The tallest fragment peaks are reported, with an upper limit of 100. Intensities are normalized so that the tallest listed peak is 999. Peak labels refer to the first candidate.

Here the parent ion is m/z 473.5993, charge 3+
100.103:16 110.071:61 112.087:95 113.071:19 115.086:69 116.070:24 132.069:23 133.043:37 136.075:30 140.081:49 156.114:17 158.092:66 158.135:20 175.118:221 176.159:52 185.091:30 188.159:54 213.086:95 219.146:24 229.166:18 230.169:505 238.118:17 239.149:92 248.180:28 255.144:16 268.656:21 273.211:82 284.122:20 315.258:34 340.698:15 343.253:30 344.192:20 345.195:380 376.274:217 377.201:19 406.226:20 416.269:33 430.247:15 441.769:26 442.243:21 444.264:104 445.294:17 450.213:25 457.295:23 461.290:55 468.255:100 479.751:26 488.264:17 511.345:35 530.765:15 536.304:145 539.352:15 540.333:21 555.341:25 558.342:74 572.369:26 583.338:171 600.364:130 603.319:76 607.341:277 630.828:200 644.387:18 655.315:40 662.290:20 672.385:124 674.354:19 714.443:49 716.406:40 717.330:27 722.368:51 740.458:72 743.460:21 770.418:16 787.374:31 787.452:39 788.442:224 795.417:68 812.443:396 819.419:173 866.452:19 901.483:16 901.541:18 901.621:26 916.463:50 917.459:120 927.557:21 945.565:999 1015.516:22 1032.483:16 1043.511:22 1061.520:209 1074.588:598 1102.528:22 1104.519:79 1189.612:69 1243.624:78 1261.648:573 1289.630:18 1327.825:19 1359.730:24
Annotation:
* 1074.588 = y7
* 230.169 = cleaved tag
* 812.443 = b5
* 345.195 = b1
* 607.341 = y3
* 376.274 = y1
* 819.419 = y5
* 583.338 = b3-NH3
* 536.304 = y2
* 600.364 = b3
* 444.264 = b2
* 468.255 = VRPN[Deamidated] internal
* 112.087 = immonium R-NH3
* 795.417 = b5-NH3
* 722.368 = y4
* 133.043 = immonium C(cam)
* 416.269 = a2
* 572.369 = a3
* 479.751 = y6-NH3 2+
* 1043.511 = b7
* 1015.516 = a7
* 442.243 = b6 2+
* 268.656 = y2 2+
* 284.122 = PN[Deamidated]A internal
* 866.452 = b6-NH3
* 488.264 = y6 2+
* 340.698 = b4-NH3 2+
Putative peptide: [TMT6plex]-DVRPN[Deamidated]AC[Carbamidomethyl]K[TMT6plex], very strong
PTMs: a TMT 6/10/11-plex tag on the N-terminus, deamidation on N5, carbamidomethylation on C7 and a TMT 6/10/11-plex tag on K8; Elemental formula: C54[13C]8H105N15[15N]2O18S; Calculated mass: 1417.7753 Da; Precursor error: +0.5 ppm; Intensity explained: 43%; Cleavages seen: 7 of 7; Protein match: ShKT domain-containing protein (NEMVEDRAFT_v1g241092, A7RW24); Organism: Nematostella vectensis; Neutral mass: 1417.776 Da

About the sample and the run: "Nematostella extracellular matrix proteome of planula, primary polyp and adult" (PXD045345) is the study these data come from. The sample was sourced from Nematostella vectensis. Sample conditions: material: decellularized mesoglea (extracellular matrix). The protease used was trypsin. Instrument = Q Exactive.